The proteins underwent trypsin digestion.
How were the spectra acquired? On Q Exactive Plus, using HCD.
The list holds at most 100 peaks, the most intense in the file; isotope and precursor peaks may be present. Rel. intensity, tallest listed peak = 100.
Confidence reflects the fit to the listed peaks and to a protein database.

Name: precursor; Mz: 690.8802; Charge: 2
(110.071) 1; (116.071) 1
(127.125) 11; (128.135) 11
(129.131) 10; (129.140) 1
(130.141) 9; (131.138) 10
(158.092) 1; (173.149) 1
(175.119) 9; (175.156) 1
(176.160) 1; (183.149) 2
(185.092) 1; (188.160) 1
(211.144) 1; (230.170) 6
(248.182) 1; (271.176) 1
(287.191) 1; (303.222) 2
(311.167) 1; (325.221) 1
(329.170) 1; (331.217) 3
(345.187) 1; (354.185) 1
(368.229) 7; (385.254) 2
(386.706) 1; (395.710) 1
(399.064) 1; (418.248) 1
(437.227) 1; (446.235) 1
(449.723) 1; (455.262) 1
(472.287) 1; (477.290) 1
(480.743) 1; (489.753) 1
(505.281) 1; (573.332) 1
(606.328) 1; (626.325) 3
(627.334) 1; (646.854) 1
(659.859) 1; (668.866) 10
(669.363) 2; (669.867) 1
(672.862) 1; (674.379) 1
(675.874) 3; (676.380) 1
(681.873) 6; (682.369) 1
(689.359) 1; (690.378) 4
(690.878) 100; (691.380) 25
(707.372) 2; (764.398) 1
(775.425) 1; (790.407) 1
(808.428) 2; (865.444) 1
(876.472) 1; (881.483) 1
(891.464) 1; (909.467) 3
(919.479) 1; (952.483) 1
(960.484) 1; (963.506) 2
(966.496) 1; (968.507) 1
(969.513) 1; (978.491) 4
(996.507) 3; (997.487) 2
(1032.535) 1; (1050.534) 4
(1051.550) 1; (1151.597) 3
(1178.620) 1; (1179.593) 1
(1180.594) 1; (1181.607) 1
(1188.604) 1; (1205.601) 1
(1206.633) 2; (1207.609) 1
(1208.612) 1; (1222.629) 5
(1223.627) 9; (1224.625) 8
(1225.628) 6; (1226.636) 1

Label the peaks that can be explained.
y1 (175.119), y3 (385.254), y4 (472.287), y5 (573.332), y6 (674.379), y7 (775.425), y8 (876.472), y9 (963.506), y10 (1050.534), b1 (331.217), b2 (418.248), b3 (505.281), b4 (606.328), b5 (707.372), b6 (808.428), b7 (909.467), b8 (996.507), b10 (1206.633), y1-NH3 (158.092), y2-NH3 (271.176), y3-NH3 (368.229), y4-NH3 (455.262), y10-H2O (1032.535), b6-H2O (790.407), b7-H2O (891.464), b8-H2O (978.491), a1 (303.222), a3 (477.290), a8 (968.507), precursor-H2O^2 (681.873), precursor^2 (690.878), internal PI-CO (183.149), internal SP (185.092), internal PI (211.144), whole tag (230.170), tag reporter (127.125), tag reporter (128.135), tag reporter (129.131), tag reporter (129.140), tag reporter (130.141), tag reporter (131.138), precursor-H2O^2+i (682.369), precursor^2+i (691.380), a8+i (969.513)

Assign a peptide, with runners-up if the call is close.
[TMT6plex]-TSSTTTTSPIR (99%)